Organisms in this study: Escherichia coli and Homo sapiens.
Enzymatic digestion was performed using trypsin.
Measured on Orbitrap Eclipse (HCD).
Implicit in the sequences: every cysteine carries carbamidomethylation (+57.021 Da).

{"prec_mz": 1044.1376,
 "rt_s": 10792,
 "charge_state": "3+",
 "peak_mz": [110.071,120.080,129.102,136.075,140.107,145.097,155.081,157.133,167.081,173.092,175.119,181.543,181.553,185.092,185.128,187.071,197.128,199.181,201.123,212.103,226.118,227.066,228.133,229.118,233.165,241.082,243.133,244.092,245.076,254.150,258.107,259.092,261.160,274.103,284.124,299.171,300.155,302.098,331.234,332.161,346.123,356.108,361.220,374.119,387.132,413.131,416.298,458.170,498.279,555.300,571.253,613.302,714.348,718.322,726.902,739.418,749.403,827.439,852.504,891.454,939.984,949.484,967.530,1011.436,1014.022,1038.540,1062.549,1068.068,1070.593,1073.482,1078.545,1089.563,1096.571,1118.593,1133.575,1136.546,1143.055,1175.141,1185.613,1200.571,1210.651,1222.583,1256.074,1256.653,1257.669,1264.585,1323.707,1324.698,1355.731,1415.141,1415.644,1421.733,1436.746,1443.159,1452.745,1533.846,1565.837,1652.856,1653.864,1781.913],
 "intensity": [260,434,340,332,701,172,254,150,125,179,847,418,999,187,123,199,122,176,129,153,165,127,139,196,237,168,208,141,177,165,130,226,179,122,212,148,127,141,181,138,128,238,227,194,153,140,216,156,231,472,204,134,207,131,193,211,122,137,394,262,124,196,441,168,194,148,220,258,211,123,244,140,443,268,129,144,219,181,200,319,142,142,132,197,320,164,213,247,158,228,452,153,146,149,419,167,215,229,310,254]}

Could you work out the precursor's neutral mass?
3129.391 Da, the result of (m/z minus 1.00728) times 3.

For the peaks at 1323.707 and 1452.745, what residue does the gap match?
A gap of 129.038 fits glutamate (E), residue mass 129.043.

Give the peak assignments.
y(1) 175.119, y(3) 361.220, y(4) 498.279, y(5) 555.300, y(6) 739.418, y(7) 852.504, y(8) 967.530, y(9) 1096.571, y(11) 1323.707, y(12) 1452.745, y(13) 1565.837, y(14) 1652.856, y(15) 1781.913, y(15)(2+) 891.454, y(21)(2+) 1264.585, y(24)(2+) 1415.141, b(2) 173.092, y(21)-17(2+) 1256.074, b(2)-18 155.081, b(3)-18 284.124, a(2) 145.097, internal EDG 302.098, internal TED 346.123, internal EED-18 356.108, internal EED 374.119, imm. H 110.071, y(24)(2+) isotope 1415.644, y(14) isotope 1653.864

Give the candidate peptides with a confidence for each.
ATEDGEEDEEMIESIENLEDLK(prop)GHSVR
Probability correct: 0.90

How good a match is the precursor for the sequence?
The theoretical m/z is 1044.1383, which gives an error of -0.7 ppm.

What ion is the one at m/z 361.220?
m/z 361.220 corresponds to y(3), i.e. the last 3 residues (SVR), charge 1+.